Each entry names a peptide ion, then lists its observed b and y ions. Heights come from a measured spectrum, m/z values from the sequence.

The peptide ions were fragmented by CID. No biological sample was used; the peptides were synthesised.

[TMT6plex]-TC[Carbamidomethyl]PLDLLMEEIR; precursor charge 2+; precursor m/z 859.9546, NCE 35
[288.203,12] <y2>
[331.218,8] <b1>
[417.246,6] <y3>
[491.249,14] <b2>
[546.288,3] <y4>
[588.301,4] <b3>
[614.834,3] <y10^2+>
[677.329,10] <y5>
[694.849,4] <y11^2+>
[701.385,9] <b4>
[790.413,7] <y6>
[816.412,100] <b5>
[903.497,79] <y7>
[929.496,17] <b6>
[1018.524,9] <y8>
[1042.580,17] <b7>
[1131.608,5] <y9>
[1173.621,8] <b8>
[1228.661,32] <y10>
[1302.663,11] <b9>
[1388.691,16] <y11>
[1431.706,21] <b10>
[1544.790,7] <b11>

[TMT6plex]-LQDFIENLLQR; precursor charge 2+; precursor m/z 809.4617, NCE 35
[303.178,4] <y2>
[343.254,23] <b1>
[416.262,5] <y3>
[471.313,18] <b2>
[529.346,5] <y4>
[574.309,5] <y9^2+>
[586.340,96] <b3>
[638.338,3] <y10^2+>
[643.389,40] <y5>
[733.408,20] <b4>
[772.431,23] <y6>
[846.492,20] <b5>
[885.515,15] <y7>
[975.535,33] <b6>
[1032.584,100] <y8>
[1089.578,19] <b7>
[1147.611,18] <y9>
[1202.662,14] <b8>
[1275.669,13] <y10>
[1315.746,14] <b9>
[1443.804,13] <b10>

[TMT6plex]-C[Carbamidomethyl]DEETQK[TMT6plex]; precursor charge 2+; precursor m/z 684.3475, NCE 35
[367.716,5] <y4^2+>
[376.276,32] <y1>
[390.201,12] <b1>
[489.751,13] <y6^2+>
[504.334,16] <y2>
[505.228,100] <b2>
[605.382,88] <y3>
[634.270,53] <b3>
[734.425,49] <y4>
[763.313,55] <b4>
[863.467,93] <y5>
[864.361,24] <b5>
[978.494,20] <y6>
[992.419,35] <b6>

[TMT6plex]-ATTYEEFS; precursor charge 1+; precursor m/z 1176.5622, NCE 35
[402.255,15] <b2>
[503.303,27] <b3>
[666.366,31] <b4>
[674.267,2] <y5>
[795.409,71] <b5>
[924.451,100] <b6>
[1071.520,30] <b7>

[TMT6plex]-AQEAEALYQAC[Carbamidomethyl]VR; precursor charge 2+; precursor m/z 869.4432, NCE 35
[274.187,2] <y2>
[301.207,21] <b1>
[429.266,32] <b2>
[434.218,9] <y3>
[490.753,4] <y8^2+>
[505.255,18] <y4>
[555.274,4] <y9^2+>
[558.308,56] <b3>
[590.793,2] <y10^2+>
[629.346,30] <b4>
[633.314,19] <y5>
[655.314,5] <y11^2+>
[719.343,4] <y12^2+>
[758.388,81] <b5>
[796.377,63] <y6>
[829.425,91] <b6>
[909.461,32] <y7>
[942.509,100] <b7>
[980.498,81] <y8>
[1105.573,44] <b8>
[1109.541,44] <y9>
[1180.578,89] <y10>
[1233.631,39] <b9>
[1304.668,23] <b10>
[1309.620,40] <y11>
[1437.679,39] <y12>
[1464.699,14] <b11>
[1563.767,21] <b12>

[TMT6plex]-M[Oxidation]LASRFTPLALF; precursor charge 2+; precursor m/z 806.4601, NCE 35
[279.170,3] <y2>
[377.206,4] <b1>
[490.290,3] <b2>
[526.300,2] <y9^2+>
[526.792,5] <b7^2+>
[560.344,9] <y5>
[561.327,6] <b3>
[561.819,1] <y10^2+>
[575.318,1] <b8^2+>
[618.361,5] <y11^2+>
[631.860,22] <b9^2+>
[648.359,1] <b4>
[661.392,3] <y6>
[667.379,61] <b10^2+>
[723.921,100] <b11^2+>
[951.528,2] <b6>
[964.561,2] <y8>
[1051.594,7] <y9>
[1052.576,14] <b7>
[1122.631,7] <y10>
[1235.715,10] <y11>
[1262.713,2] <b9>
[1333.750,7] <b10>

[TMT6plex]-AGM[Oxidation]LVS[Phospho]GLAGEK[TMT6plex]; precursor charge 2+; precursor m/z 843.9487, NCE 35
[301.207,2] <b1>
[358.229,17] <b2>
[376.276,29] <y1>
[505.318,3] <y2>
[562.340,10] <y3>
[618.348,3] <b4>
[633.377,7] <y4>
[717.417,16] <b5>
[746.461,10] <y5>
[803.482,100] <y6>
[884.415,3] <b6>
[970.481,6] <y7>
[1054.521,4] <b8>
[1069.549,4] <y8>
[1125.558,3] <b9>
[1182.579,4] <b10>
[1311.622,9] <b11>
[1329.669,4] <y10>
[1386.690,2] <y11>

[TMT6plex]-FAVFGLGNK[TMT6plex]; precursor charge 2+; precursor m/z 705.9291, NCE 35
[376.276,12] <y1>
[377.239,25] <b1>
[448.276,41] <b2>
[490.319,11] <y2>
[547.344,100] <b3>
[660.424,12] <y4>
[694.413,26] <b4>
[717.446,40] <y5>
[751.434,23] <b5>
[864.518,92] <b6>
[921.540,9] <b7>
[963.582,23] <y7>
[1034.620,29] <y8>
[1035.583,21] <b8>

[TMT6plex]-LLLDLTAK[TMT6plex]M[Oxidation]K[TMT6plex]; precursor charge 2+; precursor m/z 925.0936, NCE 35
[343.254,16] <b1>
[376.276,14] <y1>
[456.338,24] <b2>
[523.311,6] <y2>
[526.831,1] <y5^2+>
[569.422,20] <b3>
[583.373,32] <y6^2+>
[640.886,4] <y7^2+>
[663.942,7] <b8^2+>
[684.449,100] <b4>
[697.428,2] <y8^2+>
[737.459,7] <b9^2+>
[753.970,12] <y9^2+>
[797.533,26] <b5>
[880.569,19] <y3>
[898.581,20] <b6>
[951.606,20] <y4>
[969.618,8] <b7>
[1052.654,17] <y5>
[1165.738,38] <y6>
[1280.765,17] <y7>
[1326.876,19] <b8>
[1393.849,11] <y8>
[1473.911,4] <b9>
[1506.933,8] <y9>

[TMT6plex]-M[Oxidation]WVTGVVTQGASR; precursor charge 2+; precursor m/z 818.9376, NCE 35
[662.353,50] <b3>
[874.474,50] <y9>
[975.522,100] <y10>
[1074.590,50] <y11>
[1260.670,100] <y12>

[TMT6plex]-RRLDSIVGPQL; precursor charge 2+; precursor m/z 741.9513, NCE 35
[357.213,25] <y3>
[386.271,10] <b1>
[414.235,25] <y4>
[429.261,4] <b5^2+>
[485.803,10] <b6^2+>
[513.303,35] <y5>
[535.338,13] <b7^2+>
[542.372,12] <b2>
[563.848,19] <b8^2+>
[612.375,13] <b9^2+>
[626.387,4] <y6>
[655.456,21] <b3>
[676.404,94] <b10^2+>
[713.419,38] <y7>
[770.483,100] <b4>
[970.600,4] <b6>
[1069.668,6] <b7>
[1097.631,8] <y10>
[1126.689,2] <b8>

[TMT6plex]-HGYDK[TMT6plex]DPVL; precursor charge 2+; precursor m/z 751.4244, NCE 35
[367.229,2] <b1>
[530.303,2] <b5^2+>
[587.314,100] <b3>
[636.343,2] <b7^2+>
[685.877,12] <b8^2+>
[702.341,12] <b4>
[800.508,8] <y5>
[915.535,1] <y6>
[1135.620,5] <y8>
[1174.626,3] <b6>

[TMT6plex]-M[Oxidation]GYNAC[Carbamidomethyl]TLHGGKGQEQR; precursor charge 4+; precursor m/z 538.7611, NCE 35
[175.119,2] <y1>
[280.643,2] <y4^2+>
[303.178,21] <y2>
[309.154,2] <y5^2+>
[332.837,20] <y9^3+>
[370.532,1] <y10^3+>
[373.201,2] <y6^2+>
[377.206,6] <b1>
[404.214,11] <y11^3+>
[430.223,54] <y8^2+>
[432.220,8] <y3>
[434.227,22] <b2>
[457.558,34] <y12^3+>
[481.237,25] <y13^3+>
[498.752,90] <y9^2+>
[512.581,15] <b12^3+>
[531.589,1] <b13^3+>
[555.294,25] <y10^2+>
[560.279,4] <y4>
[573.606,4] <y15^3+>
[574.275,4] <b14^3+>
[597.290,21] <b3>
[605.818,90] <y11^2+>
[617.300,20] <y5>
[647.299,19] <b9^2+>
[659.975,1] <b16^3+>
[675.810,5] <b10^2+>
[685.833,100] <y12^2+>
[704.321,9] <b11^2+>
[711.333,30] <b4>
[721.352,56] <y13^2+>
[745.395,8] <y6>
[768.368,10] <b12^2+>
[778.373,12] <y14^2+>
[782.370,21] <b5>
[796.879,1] <b13^2+>
[802.417,1] <y7>
[859.438,5] <y8>
[859.905,6] <y15^2+>
[942.401,2] <b6>
[996.497,1] <y9>
[1043.449,1] <b7>
[1156.533,2] <b8>

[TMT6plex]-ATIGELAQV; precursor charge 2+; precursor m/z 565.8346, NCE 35
[246.145,28] <y2>
[301.207,8] <b1>
[317.182,12] <y3>
[430.266,12] <y4>
[515.339,32] <b3>
[616.330,4] <y6>
[701.403,52] <b5>
[814.487,80] <b6>
[885.524,100] <b7>
[1013.583,4] <b8>